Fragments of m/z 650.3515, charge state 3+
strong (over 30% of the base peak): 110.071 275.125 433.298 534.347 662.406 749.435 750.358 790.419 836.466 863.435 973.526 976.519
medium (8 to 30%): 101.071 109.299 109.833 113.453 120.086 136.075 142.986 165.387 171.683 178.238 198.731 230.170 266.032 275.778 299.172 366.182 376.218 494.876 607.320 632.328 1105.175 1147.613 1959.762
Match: VAQAHENIIHSSGATGK(+229.16) (confidence 99%)
Formula: C80[13C]4H138N25[15N]O27 | Error: -0.1 ppm | Explained intensity: 64% | Bond coverage: 10 of 16 | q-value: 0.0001 | Precursor neutral mass: 1948.033 Da | Order not fixed by the main ion series: V1-Q3, H5-N7, G13-A14, G16-K17
Peak labels: 836.47 [y7] | 749.44 [y6] | 110.07 [Imm-H] | 976.52 [b9] | 790.42 [y13++] | 662.41 [y5] | 863.44 [b8] | 534.35 [y3] | 973.53 [y8] | 433.30 [y2] | 750.36 [b7] | 230.17 [whole tag] | 299.17 [b3] | 101.07 [Imm-Q]

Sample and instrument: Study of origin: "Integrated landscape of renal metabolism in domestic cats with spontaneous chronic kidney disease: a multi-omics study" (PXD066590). The analysed material came from Felis catus. The sample: material: kidney medulla. Digestion enzyme: trypsin. Note that the instrument was Orbitrap Fusion Lumos.